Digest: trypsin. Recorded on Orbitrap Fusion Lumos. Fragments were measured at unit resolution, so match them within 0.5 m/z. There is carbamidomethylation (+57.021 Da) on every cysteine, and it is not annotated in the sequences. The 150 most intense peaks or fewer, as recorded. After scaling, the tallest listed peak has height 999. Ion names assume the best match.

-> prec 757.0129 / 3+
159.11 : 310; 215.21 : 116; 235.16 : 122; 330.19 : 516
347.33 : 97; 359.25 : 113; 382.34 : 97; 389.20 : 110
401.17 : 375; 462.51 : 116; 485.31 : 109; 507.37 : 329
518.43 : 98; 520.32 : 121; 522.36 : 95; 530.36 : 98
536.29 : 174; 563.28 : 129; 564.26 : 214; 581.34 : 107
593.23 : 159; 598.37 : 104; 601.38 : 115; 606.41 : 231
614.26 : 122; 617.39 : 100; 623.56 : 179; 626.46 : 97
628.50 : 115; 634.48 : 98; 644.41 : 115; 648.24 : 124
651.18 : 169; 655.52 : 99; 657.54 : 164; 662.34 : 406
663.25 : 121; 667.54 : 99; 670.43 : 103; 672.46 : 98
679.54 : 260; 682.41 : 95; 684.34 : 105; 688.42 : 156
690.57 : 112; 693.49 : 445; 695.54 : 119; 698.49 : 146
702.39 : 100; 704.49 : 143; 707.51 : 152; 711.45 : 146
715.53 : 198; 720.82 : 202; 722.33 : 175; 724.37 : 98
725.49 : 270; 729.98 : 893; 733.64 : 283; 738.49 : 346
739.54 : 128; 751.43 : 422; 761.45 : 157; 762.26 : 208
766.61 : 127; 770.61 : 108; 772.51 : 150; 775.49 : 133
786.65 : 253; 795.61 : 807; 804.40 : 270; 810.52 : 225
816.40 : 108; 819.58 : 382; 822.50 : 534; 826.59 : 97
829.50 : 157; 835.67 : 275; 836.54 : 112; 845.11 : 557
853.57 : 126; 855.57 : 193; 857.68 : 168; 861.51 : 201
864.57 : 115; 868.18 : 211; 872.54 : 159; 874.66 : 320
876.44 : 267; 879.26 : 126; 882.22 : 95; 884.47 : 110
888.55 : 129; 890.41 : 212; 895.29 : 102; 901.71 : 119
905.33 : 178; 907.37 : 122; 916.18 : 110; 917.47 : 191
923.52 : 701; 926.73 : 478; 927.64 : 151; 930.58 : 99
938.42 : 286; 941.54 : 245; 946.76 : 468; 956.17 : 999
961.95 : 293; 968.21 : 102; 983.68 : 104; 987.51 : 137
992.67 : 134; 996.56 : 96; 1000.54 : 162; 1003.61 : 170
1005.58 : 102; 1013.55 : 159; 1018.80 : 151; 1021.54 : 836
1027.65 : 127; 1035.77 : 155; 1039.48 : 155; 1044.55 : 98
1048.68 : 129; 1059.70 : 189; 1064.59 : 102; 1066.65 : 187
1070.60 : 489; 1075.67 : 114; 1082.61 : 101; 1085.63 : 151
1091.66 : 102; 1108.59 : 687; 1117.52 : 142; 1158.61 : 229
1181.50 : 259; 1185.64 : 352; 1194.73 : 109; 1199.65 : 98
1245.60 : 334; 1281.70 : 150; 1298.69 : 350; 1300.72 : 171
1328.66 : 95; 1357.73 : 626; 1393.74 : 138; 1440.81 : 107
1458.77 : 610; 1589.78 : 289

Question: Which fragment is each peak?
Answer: 507.37 [y4], 606.41 [y5], 693.49 [y6], 822.50 [y7], 923.52 [y8], 1070.60 [y9], 1185.64 [y10], 1300.72 [y11], 1357.73 [y12], 679.54 [y12^2+], 1458.77 [y13], 729.98 [y13^2+], 1589.78 [y14], 795.61 [y14^2+], 845.11 [y15^2+], 926.73 [y16^2+], 961.95 [y17^2+], 1035.77 [y18^2+], 581.34 [b5], 724.37 [b13^2+], 882.22 [b16^2+], 215.21 [y2-NH3], 330.19 [b3-NH3], 401.17 [b4-NH3], 563.28 [b5-H2O], 564.26 [b5-NH3], 662.34 [b6-H2O], 1181.50 [b11-H2O], 884.47 [a8], 347.33 [y6^2+ or b3], 751.43 [precursor-H2O^3+], 663.25 [b6-H2O isotope]

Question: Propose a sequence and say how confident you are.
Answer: QAM[+15.9949]AYVMTGDDFTESVFKGR
Estimated confidence: 99%

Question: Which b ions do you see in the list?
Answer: b5, b13 and b16.

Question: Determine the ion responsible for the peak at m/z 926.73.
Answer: You are looking at y16^2+ at m/z 926.73, which corresponds to the last 16 residues (YVMTGDDFTESVFKGR), charge 2+.

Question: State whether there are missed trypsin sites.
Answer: 1, located after K18.